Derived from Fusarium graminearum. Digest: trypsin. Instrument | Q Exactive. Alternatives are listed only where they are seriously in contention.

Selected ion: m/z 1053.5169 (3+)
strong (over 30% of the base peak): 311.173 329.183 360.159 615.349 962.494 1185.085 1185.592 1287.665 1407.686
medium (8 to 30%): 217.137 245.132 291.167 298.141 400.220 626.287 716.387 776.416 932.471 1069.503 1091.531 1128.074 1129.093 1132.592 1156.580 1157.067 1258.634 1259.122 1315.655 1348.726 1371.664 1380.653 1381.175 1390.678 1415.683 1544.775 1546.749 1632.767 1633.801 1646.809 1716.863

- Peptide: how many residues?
  It contains 30 residues.

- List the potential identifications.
  1) NTIAENFGGPAEQLATHQFSLSETPNLSGK, high, 99%

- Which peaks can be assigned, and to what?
  291.167 -> y3, 615.349 -> y6, 716.387 -> y7, 932.471 -> y9, 1132.592 -> y11, 1544.775 -> y14, 1716.863 -> y16, 1128.074 -> y21 2+, 1156.580 -> y22 2+, 1185.085 -> y23 2+, 1258.634 -> y24 2+, 1315.655 -> y25 2+, 1415.683 -> y27 2+, 329.183 -> b3, 400.220 -> b4, 1390.678 -> y13-NH3, 1371.664 -> y26-NH3 2+, 311.173 -> b3-H2O, 626.287 -> b6-NH3, 298.141 -> internal PAE, 1185.592 -> y23 2+ M+1

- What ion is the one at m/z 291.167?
  Assignment for m/z 291.167: y3, i.e. the last 3 residues (SGK), charge 1+.

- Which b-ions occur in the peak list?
  b3 and b4.

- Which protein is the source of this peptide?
  Oxidoreductase bli-4, mitochondrial (FUG_LOCUS145042, A0A2H3GA49, Gibberella zeae), residues 10 to 39.